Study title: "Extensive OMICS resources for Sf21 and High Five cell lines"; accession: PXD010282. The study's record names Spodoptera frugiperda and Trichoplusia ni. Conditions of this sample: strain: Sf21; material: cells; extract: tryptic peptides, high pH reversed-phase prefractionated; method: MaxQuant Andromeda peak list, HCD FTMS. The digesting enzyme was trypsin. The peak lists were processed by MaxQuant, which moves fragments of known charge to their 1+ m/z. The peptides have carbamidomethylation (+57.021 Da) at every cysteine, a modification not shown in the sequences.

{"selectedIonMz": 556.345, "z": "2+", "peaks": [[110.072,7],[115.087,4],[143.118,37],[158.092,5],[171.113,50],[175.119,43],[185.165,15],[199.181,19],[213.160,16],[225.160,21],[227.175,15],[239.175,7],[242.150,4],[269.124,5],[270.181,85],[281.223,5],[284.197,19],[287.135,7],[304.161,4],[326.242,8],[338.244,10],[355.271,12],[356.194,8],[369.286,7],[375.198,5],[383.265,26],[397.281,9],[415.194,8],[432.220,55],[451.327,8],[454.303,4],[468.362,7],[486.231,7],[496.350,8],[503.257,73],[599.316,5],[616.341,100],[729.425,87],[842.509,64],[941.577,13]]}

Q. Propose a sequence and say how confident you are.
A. GLVLLLAGAER [confident]

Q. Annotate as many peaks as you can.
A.
143.118 → a2
158.092 → y1-NH3
171.113 → b2
175.119 → y1
185.165 → internal LV-CO
199.181 → internal LL-CO
213.160 → internal LV
227.175 → internal LL
242.150 → internal LAG
270.181 → b3
287.135 → y2-NH3
304.161 → y2
326.242 → internal LVL
355.271 → a4
375.198 → y3
383.265 → b4
415.194 → y4-NH3
432.220 → y4
486.231 → y5-NH3
496.350 → b5
503.257 → y5
599.316 → y6-NH3
616.341 → y6
729.425 → y7
842.509 → y8
941.577 → y9